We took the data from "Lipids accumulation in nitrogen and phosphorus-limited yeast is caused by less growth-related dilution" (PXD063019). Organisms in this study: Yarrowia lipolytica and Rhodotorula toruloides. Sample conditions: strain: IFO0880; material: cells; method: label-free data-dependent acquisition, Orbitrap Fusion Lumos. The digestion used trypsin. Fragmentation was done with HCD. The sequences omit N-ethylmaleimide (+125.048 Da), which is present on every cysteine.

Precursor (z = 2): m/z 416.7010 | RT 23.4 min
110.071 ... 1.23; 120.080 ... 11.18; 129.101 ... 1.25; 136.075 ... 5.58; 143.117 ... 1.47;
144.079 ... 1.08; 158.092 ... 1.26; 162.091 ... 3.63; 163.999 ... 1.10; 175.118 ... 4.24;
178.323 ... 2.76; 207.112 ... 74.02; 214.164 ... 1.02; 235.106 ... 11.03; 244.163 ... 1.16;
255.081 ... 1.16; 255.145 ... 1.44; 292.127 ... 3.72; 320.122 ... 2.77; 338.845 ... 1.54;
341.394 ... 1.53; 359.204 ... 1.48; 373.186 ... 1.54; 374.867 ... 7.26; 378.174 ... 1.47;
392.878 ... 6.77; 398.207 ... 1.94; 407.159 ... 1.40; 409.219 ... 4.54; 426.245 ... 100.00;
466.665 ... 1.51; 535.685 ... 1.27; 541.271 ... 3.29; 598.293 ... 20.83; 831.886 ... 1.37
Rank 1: SFGDPGPR (confidence 99%)
Mods: none
Chemical formula: C36H53N11O12
Calculated mass: 831.3875 Da
Precursor mass error: -0.1 ppm
Matched intensity: 84%
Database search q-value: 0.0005
Cleavage: one end was not made by the enzyme
Residues whose order the peaks leave open: P5-P7
Labelled peaks:
120.08  F immonium
158.09  y1-17
175.12  y1
207.11  a2
235.11  b2
255.15  y2-17
292.13  b3
320.12  int(FGD)
373.19  y7^2+
407.16  b4
409.22  y4-17
426.25  y4
541.27  y5
598.29  y6